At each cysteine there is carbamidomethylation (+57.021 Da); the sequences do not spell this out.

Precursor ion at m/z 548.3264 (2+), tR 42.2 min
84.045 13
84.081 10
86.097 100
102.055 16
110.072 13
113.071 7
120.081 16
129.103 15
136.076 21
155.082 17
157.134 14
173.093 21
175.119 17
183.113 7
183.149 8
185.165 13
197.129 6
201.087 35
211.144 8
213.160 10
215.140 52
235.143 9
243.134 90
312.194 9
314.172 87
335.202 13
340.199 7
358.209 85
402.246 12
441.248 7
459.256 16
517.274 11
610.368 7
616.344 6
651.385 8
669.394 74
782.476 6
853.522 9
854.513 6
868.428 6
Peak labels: y4 (358.209); y5 (459.256); y7 (669.394); y7++ (335.202); y8 (782.476); y9 (853.522); b2 (243.134); b3 (314.172); y1-H2O (129.103); y4-H2O (340.199); y5-H2O (441.248); y7-H2O (651.385); a2 (215.140); internal-PG (155.082); internal-EA-CO (173.093); internal-LP-CO (183.149); internal-EA (201.087); internal-LP (211.144); internal-PLT (312.194); imm(E-H2O) (84.045); imm(K-NH3) (84.081); imm(L/I) (86.097); imm(E) (102.055)
Proposed peptide: LEALPLTPGGK (prob. 99%)
Modified residues: none
Calculated mass: 1094.6336 Da
Measured neutral mass: 1094.638 Da
Residues whose order the peaks leave open: L1-E2, P5-L6, P8-K11

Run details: The sample was prepared from Streptomyces peucetius subsp. caesius. Digestion: trypsin. Instrument and fragmentation method: Q Exactive HF, HCD.